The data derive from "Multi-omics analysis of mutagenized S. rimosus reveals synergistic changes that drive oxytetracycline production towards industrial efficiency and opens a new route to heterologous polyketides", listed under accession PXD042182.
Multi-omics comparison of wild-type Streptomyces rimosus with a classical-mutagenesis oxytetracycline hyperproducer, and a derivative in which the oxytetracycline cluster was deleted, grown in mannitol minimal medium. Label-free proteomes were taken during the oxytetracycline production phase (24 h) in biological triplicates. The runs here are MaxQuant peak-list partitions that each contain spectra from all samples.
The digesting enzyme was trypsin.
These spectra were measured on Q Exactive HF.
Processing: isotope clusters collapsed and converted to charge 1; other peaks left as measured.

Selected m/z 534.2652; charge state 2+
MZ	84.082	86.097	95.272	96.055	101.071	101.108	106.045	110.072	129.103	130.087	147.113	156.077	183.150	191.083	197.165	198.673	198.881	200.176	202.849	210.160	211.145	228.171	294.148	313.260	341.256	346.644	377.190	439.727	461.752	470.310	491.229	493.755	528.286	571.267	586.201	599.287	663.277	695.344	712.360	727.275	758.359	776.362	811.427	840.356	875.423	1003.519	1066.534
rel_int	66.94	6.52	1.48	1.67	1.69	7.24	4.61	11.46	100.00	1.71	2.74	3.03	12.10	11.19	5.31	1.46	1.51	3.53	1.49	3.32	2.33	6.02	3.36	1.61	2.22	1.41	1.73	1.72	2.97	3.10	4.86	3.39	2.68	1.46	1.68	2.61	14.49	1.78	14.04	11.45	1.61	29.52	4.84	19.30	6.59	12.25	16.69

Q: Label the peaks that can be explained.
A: y_1 +K at 147.11; y_2 +M[Oxidation] at 294.15; y_6 at 727.28; y_7 +I at 840.36; b_2 +KV at 228.17; b_3 +I at 341.26; y_1-18 at 129.10; y_1-17 at 130.09; y_4-64 at 491.23; y_6-64 at 663.28; y_7-64 at 776.36; b_2-18 at 210.16; b_2-17 at 211.15; a_1 at 101.11; a_2 at 200.18; a_3 at 313.26; Imm-K-17 at 84.08; Imm-L/I at 86.10

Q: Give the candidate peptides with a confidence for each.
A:
* KVIGDNM[Oxidation]M[Oxidation]K (0.99)

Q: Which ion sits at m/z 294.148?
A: The signal at m/z 294.148 corresponds to y_2, namely the last 2 residues (MK), charge 1+.

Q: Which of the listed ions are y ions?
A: y1, y2, y6 and y7.

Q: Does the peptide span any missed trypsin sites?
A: 1 skipped, after K1.